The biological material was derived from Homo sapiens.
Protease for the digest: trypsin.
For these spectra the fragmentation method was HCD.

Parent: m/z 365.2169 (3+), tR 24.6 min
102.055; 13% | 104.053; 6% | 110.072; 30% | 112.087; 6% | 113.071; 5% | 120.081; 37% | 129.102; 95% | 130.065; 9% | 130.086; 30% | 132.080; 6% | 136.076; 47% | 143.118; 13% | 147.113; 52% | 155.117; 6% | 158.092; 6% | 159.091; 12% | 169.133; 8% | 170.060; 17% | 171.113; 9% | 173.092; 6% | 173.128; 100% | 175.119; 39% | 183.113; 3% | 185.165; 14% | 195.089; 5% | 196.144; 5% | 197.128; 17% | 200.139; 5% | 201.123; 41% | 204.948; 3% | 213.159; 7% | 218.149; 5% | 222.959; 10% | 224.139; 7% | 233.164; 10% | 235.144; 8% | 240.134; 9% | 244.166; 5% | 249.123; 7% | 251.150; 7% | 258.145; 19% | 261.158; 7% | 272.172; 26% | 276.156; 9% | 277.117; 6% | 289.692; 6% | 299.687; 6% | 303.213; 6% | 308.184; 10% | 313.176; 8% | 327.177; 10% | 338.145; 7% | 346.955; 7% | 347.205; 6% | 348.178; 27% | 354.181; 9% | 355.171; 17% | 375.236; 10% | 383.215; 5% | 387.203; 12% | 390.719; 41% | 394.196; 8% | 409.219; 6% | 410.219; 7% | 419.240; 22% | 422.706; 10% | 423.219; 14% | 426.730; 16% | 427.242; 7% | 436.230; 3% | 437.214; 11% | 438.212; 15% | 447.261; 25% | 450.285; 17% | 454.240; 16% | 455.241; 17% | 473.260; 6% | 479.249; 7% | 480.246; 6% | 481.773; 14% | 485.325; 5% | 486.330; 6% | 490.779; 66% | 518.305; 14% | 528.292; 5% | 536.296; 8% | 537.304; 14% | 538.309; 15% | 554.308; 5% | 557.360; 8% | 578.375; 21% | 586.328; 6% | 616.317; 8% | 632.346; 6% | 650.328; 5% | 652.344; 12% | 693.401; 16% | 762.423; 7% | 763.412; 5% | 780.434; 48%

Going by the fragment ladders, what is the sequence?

A neutral mass of 1092.629 Da follows from the precursor at m/z 365.2169 with charge 3+.

y-ion ladder, read starting at the C-terminus, from H2O plus a proton (19.018):
y1 147.113: +128.095 = K
y2 303.213: +156.100 = R
y3 450.285: +147.072 = F
y4 578.375: +128.090 = K
y5 693.401: +115.026 = D
y6 780.434: +87.033 = S
Subtracting the last y ion from MH+: 313.20 = unidentified residues

What the steps support is <313.20>SDKFRK; they leave the rest open.

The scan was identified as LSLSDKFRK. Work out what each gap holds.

313.20: LSL, 313.200 by calculation
The whole peptide comes to 1092.629 Da, against 1092.629 measured.

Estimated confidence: confident, 99%
Interpreted peaks: 147.113 [y1], 303.213 [y2], 450.285 [y3], 578.375 [y4], 289.692 [y4++], 693.401 [y5], 347.205 [y5++], 780.434 [y6], 390.719 [y6++], 447.261 [y7++], 490.779 [y8++], 201.123 [b2], 129.102 [y1-H2O], 130.086 [y1-NH3], 762.423 [y6-H2O], 763.412 [y6-NH3], 481.773 [y8-H2O++], 183.113 [b2-H2O], 173.128 [a2], 112.087 [immonium R-NH3], 120.081 [immonium F]